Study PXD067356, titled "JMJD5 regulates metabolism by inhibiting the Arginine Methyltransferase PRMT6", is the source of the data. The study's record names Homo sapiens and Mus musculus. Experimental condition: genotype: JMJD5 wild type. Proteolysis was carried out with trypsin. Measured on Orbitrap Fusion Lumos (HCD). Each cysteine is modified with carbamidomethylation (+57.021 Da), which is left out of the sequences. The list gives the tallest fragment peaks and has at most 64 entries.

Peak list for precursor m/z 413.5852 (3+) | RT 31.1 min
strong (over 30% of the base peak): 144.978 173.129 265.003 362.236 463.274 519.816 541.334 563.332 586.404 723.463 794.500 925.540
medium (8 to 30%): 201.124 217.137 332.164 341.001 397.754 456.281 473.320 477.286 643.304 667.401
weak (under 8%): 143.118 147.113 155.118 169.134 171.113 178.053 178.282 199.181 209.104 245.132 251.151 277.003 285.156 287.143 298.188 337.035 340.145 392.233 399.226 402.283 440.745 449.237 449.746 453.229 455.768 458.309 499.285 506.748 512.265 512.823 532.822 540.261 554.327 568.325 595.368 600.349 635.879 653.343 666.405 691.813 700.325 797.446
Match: LSIMAHLARVK
Confidence in the match: 99%
Monoisotopic mass: 1237.7329 Da; Error: +0.7 ppm; Share of listed intensity explained: 58%; Precursor neutral mass: 1237.734 Da; Residues the ladder does not order: R9-V10
Peak assignments:
m/z 147.113: y1
m/z 402.283: y3
m/z 473.320: y4
m/z 586.404: y5
m/z 723.463: y6
m/z 362.236: y6++
m/z 794.500: y7
m/z 397.754: y7++
m/z 925.540: y8
m/z 463.274: y8++
m/z 519.816: y9++
m/z 563.332: y10++
m/z 201.124: b2
m/z 653.343: b6
m/z 554.327: y10-H2O++
m/z 173.129: a2
m/z 209.104: int. AH
m/z 217.137: int. IM-CO
m/z 245.132: int. IM
m/z 251.151: int. HL
m/z 332.164: int. SIM
m/z 340.145: int. MAH
m/z 453.229: int. IMAH